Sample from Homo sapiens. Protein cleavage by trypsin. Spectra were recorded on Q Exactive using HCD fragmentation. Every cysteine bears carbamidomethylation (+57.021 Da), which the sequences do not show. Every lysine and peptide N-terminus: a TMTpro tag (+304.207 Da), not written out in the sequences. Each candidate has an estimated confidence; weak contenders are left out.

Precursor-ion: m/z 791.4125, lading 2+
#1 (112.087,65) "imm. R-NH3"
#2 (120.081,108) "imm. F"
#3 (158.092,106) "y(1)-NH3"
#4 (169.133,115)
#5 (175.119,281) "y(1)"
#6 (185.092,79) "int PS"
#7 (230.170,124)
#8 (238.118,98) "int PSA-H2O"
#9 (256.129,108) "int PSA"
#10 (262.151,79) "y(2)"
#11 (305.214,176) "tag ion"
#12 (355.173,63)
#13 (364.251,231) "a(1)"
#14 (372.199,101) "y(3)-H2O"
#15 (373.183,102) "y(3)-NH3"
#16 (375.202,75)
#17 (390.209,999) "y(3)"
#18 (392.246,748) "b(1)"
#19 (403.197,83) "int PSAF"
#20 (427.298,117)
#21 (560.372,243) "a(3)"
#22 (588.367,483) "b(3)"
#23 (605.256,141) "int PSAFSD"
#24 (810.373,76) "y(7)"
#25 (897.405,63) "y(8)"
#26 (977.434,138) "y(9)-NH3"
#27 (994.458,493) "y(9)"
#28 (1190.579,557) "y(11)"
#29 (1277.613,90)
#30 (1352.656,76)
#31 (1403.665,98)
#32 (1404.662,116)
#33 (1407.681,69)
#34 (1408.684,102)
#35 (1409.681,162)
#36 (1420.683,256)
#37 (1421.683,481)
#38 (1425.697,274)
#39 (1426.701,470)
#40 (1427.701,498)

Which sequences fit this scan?
SPVPSAFSDQSR (high)